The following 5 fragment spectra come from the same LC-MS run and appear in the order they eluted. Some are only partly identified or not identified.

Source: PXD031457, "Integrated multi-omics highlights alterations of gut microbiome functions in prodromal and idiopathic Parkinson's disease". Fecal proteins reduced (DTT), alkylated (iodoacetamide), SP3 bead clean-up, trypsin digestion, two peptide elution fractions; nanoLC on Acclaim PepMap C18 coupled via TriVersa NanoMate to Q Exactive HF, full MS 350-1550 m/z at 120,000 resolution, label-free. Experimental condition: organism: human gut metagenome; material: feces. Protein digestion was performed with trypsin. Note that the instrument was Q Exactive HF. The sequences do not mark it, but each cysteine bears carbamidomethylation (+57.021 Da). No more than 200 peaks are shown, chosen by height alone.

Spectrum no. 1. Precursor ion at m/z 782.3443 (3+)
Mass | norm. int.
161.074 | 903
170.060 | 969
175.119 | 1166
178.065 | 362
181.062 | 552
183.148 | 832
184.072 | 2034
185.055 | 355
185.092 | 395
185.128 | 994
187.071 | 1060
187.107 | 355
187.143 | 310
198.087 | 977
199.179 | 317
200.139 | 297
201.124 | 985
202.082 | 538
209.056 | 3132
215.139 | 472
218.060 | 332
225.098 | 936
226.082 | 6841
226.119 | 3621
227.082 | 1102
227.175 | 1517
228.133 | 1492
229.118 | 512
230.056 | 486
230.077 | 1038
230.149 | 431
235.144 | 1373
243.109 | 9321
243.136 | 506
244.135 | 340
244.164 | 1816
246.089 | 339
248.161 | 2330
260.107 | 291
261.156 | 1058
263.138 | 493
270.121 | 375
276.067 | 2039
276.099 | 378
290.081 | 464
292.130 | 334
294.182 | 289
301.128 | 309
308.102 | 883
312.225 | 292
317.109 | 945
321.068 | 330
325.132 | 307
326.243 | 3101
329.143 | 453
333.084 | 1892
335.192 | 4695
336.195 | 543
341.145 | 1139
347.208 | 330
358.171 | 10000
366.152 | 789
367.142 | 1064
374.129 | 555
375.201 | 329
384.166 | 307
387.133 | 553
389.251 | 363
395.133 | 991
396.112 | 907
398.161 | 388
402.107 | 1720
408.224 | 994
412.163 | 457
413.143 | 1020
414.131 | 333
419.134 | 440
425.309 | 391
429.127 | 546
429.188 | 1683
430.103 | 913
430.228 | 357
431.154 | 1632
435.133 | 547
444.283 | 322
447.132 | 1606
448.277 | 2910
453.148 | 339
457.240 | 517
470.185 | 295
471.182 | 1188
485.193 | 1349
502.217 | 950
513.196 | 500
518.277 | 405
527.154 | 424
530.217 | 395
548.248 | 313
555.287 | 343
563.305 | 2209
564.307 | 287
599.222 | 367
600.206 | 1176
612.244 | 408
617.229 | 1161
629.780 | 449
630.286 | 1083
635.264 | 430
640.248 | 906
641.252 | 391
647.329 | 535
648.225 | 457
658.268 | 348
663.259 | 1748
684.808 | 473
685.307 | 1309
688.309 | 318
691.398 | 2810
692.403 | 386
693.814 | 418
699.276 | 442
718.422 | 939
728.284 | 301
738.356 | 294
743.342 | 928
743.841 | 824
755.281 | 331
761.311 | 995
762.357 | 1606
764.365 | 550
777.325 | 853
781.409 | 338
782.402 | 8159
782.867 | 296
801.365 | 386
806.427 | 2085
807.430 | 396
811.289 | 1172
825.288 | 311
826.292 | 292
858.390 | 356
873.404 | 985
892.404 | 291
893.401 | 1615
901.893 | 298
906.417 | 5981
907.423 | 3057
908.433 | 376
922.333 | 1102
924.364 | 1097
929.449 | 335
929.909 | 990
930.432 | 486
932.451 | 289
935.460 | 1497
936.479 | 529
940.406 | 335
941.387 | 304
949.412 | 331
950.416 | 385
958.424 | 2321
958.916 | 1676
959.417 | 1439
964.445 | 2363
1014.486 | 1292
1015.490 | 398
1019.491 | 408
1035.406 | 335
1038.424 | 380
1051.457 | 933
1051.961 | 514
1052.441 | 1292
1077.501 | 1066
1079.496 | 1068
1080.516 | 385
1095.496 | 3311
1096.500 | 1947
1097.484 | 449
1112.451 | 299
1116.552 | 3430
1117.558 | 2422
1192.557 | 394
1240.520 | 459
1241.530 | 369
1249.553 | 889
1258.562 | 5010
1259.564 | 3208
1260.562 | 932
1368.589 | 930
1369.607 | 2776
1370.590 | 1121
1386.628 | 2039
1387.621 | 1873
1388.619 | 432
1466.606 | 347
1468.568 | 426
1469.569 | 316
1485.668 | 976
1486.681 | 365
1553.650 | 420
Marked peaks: 184.072: internal-GGS-H2O | 202.082: internal-GGS | 225.098: b2-H2O+ | 226.082: b2-NH3+ | 230.149: y2-H2O+ | 243.109: b2+ | 248.161: y2+ | 301.128: internal-WGG | 317.109: internal-SND | 329.143: internal-NDV | 335.192: y3+ | 336.195: y3+ isotope | 374.129: internal-GSND | 412.163: b3-NH3+ | 429.188: b3+ | 448.277: y4+ | 548.248: y9++ | 563.305: y5+ | 564.307: y5+ isotope | 612.244: b6-H2O+ | 629.780: y10++ | 630.286: y10++ isotope | 684.808: y11-H2O++ | 685.307: y11-NH3++ | 691.398: y6+ | 692.403: y6+ isotope | 693.814: y11++ | 743.342: y12++ | 743.841: y12++ isotope | 806.427: y7+ | 807.430: y7+ isotope | 892.404: y15-H2O++ | 929.909: y16++ | 935.460: y8+ | 941.387: b9-NH3+ | 949.412: y17-H2O++ | 958.424: y17++ | 1051.457: y18++ | 1051.961: y18++ isotope | 1077.501: y9-H2O+ | 1095.496: y9+ | 1096.500: y9+ isotope | 1258.562: y10+ | 1259.564: y10+ isotope | 1260.562: y10+ 2nd isotope | 1369.607: y11-NH3+ | 1386.628: y11+ | 1387.621: y11+ isotope | 1388.619: y11+ 2nd isotope | 1485.668: y12+ | 1486.681: y12+ isotope
Candidates, best first:
1. NQWGGSNDVQYCEDKDISTK at M+1 (confidence 0.99)
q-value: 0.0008 | Measured neutral mass: 2344.011 Da (M+1 peak) | Order not shown by the fragments: N1-Q2, G5-D8, T19-K20

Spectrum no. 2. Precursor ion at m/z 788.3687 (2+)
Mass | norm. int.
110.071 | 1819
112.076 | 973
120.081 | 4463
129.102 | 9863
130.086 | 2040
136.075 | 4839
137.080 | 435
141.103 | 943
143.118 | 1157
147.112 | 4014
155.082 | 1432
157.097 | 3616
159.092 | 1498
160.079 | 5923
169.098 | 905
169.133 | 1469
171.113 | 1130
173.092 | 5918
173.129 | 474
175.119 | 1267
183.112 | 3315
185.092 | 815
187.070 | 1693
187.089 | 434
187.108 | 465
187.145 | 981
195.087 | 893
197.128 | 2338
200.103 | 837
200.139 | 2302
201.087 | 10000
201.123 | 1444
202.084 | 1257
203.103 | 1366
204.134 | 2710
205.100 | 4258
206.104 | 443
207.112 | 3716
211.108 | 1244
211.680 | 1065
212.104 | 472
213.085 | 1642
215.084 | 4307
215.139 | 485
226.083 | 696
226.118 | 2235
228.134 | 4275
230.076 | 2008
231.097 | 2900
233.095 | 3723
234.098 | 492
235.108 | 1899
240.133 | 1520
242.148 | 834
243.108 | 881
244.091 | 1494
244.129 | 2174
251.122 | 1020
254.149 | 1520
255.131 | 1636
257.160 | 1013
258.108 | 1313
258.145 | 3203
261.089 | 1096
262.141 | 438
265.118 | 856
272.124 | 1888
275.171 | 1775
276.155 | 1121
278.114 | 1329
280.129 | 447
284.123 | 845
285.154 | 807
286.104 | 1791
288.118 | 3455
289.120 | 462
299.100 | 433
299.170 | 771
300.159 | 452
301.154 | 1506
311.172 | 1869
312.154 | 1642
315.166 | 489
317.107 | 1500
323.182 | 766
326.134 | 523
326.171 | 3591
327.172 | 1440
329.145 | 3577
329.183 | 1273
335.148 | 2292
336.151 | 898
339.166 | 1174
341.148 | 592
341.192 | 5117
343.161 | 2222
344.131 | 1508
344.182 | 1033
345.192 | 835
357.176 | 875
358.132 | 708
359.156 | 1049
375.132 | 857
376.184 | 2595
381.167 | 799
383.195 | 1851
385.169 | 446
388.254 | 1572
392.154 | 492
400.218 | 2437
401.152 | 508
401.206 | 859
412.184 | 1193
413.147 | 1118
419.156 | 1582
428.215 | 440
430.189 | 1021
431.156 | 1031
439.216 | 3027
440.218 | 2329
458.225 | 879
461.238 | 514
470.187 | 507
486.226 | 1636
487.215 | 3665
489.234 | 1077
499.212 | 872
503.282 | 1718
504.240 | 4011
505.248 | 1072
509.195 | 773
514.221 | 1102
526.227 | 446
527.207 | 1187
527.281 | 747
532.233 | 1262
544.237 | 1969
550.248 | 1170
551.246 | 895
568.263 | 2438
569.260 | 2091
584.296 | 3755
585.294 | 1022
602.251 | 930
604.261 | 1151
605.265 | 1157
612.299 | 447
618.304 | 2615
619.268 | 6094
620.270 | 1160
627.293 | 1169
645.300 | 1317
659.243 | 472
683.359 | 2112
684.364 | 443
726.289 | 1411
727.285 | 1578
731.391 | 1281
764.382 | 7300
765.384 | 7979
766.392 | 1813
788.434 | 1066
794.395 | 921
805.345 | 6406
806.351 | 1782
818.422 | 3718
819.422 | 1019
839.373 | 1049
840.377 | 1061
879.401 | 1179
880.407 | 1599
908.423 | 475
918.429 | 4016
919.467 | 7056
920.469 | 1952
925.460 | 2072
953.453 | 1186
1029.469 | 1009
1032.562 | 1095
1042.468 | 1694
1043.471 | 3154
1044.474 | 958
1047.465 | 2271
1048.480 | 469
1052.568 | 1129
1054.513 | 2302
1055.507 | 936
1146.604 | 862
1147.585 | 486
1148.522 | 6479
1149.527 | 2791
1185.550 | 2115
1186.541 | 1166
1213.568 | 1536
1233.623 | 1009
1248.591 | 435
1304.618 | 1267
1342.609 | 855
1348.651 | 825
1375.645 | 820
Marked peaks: 129.102: y1-H2O+ | 130.086: y1-NH3+ | 136.075: imm Y | 137.080: imm Y isotope | 147.112: y1+ | 205.100: a2+ | 206.104: a2+ isotope | 215.084: b2-H2O+ | 233.095: b2+ | 234.098: b2+ isotope | 258.145: y2-H2O+ | 276.155: y2+ | 344.131: b3-H2O+ | 401.152: b4-H2O+ | 419.156: b4+ | 439.216: y3+ | 514.221: b5-H2O+ | 532.233: b5+ | 550.248: y4-H2O+ | 551.246: y4-H2O+ isotope | 568.263: y4+ | 764.382: y6+ | 765.384: y6+ isotope | 766.392: y6+ 2nd isotope | 879.401: y7+ | 880.407: y7+ isotope | 1042.468: y8+ | 1043.471: y8+ isotope | 1044.474: y8+ 2nd isotope
Candidates, best first:
1. MTEGIYDPVEYEK at M+2 (confidence 0.90)
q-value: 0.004 | Measured neutral mass: 1574.723 Da (M+2 peak) | Order not shown by the fragments: M1-T2, E3-G4, P8-V9

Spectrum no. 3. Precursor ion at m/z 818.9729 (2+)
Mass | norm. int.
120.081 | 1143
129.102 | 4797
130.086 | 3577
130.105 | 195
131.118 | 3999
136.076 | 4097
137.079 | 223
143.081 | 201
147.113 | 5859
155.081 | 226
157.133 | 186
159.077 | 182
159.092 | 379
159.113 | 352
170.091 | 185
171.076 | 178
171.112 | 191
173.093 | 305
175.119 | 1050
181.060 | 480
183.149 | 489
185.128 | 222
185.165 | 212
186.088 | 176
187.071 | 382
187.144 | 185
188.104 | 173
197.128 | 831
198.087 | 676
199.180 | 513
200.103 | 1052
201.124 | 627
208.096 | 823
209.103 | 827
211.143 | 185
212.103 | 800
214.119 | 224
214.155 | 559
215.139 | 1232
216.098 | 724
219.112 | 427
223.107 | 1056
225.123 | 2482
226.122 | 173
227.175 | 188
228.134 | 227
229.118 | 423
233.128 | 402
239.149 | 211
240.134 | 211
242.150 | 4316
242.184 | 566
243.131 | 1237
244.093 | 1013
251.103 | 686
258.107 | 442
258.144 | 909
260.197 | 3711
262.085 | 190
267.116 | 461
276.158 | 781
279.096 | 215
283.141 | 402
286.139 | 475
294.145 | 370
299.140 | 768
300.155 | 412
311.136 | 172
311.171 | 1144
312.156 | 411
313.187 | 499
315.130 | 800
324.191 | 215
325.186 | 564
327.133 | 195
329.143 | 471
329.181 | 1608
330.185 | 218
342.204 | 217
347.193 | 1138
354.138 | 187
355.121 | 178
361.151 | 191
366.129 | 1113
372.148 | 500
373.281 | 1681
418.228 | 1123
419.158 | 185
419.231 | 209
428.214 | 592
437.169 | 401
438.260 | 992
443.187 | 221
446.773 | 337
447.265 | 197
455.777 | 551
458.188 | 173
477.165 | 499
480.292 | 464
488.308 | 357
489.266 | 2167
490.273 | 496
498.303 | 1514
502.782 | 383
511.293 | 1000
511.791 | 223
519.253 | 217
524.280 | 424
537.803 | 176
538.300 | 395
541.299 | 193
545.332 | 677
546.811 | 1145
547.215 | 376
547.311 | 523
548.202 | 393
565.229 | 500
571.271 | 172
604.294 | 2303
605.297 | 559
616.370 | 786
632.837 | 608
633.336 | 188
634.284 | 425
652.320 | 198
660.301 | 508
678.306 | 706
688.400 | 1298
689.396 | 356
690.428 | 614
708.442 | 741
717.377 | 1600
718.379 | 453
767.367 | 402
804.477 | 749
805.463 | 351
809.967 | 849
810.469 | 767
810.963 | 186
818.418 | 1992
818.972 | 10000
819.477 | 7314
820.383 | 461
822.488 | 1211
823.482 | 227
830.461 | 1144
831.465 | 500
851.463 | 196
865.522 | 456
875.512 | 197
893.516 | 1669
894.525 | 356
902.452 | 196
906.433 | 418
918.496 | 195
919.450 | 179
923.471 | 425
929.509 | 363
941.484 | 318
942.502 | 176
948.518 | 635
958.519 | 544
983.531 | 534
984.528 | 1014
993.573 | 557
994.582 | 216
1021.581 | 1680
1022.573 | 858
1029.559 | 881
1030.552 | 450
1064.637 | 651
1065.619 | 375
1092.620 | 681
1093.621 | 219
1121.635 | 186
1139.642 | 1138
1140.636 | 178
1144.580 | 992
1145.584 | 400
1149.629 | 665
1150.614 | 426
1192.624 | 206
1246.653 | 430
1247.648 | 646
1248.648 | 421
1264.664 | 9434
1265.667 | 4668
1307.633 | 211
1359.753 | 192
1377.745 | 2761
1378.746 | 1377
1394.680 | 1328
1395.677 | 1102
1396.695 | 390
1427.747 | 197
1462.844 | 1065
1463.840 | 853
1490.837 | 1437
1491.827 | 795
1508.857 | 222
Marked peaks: no ion series assigned
Candidates, best first: none found
Measured neutral mass: 1635.931 Da

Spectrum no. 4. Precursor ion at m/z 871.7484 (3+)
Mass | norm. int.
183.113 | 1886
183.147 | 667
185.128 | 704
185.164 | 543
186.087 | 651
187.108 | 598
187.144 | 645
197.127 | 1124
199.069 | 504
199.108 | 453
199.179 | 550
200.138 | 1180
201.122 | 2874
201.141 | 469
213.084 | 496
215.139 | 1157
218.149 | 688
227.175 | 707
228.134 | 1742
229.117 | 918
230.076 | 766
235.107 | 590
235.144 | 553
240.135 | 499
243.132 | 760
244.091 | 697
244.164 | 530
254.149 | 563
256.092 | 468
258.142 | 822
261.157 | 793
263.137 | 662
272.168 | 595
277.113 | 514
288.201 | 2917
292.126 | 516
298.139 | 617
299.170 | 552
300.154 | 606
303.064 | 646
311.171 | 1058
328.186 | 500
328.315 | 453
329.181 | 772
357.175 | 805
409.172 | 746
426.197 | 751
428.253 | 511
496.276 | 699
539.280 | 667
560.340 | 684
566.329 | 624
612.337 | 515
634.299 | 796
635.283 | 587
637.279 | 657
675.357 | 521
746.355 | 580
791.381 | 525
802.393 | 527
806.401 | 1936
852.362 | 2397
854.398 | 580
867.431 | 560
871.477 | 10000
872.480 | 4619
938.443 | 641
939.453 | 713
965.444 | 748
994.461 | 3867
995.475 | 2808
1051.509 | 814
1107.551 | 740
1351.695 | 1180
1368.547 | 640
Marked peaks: 183.113: b2-H2O+ | 200.138: y2-H2O+ | 201.122: b2+ | 218.149: y2+ | 240.135: b3-H2O+ | 244.091: internal-GAD | 258.142: b3+ | 300.154: internal-ADL | 311.171: b4-H2O+ | 328.186: internal-DLV | 329.181: b4+ | 357.175: internal-IGAD | 426.197: b5-H2O+ | 539.280: b6-H2O+ | 560.340: y6+ | 675.357: y7+ | 806.401: y8+ | 994.461: y10+ | 1107.551: y11+
Candidates, best first:
1. SIGADLVYAWDNAEIGMMDASLAAK at M+1 (confidence 0.50)
2. SIGADLVYAWDN(+0.98)AEIGMMDASLAAK (confidence 0.40)
The 1 Da shift has two readings: isotope or deamidation.
Measured neutral mass: 2612.223 Da (M+1 peak)

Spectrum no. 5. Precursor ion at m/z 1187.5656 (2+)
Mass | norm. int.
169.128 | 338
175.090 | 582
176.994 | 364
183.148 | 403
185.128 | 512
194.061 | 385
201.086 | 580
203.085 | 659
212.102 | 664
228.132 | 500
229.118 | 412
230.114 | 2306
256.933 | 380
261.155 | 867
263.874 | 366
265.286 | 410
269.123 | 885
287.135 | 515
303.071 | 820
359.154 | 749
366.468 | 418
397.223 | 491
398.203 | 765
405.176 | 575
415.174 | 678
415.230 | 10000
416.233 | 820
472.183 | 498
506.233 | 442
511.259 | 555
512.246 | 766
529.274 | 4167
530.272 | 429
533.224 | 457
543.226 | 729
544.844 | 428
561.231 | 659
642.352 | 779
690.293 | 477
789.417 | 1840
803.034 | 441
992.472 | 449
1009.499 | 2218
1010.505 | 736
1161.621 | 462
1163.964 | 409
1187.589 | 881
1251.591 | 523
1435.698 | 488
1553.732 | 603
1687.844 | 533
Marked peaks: 175.090: a2+ | 203.085: b2+ | 212.102: internal-NP | 228.132: internal-IN | 229.118: internal-ID | 230.114: internal-TQ | 261.155: y2+ | 269.123: internal-NPG | 359.154: internal-TQE | 398.203: y4-NH3+ | 405.176: internal-QEF | 415.230: y4+ | 416.233: y4+ isotope | 512.246: y5-NH3+ | 529.274: y5+ | 543.226: b5-H2O+ | 561.231: b5+ | 642.352: y6+ | 690.293: b6-H2O+ | 789.417: y7+ | 992.472: y9-NH3+ | 1009.499: y9+ | 1010.505: y9+ isotope
Candidates, best first:
1. AMTQEFIDEWLGYFINPGNK at M+1 (confidence 0.90)
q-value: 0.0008 | Measured neutral mass: 2373.117 Da (M+1 peak) | Order not shown by the fragments: A1-M2, T3-E5, F6-L11, G12-Y13, P17-G18, N19-K20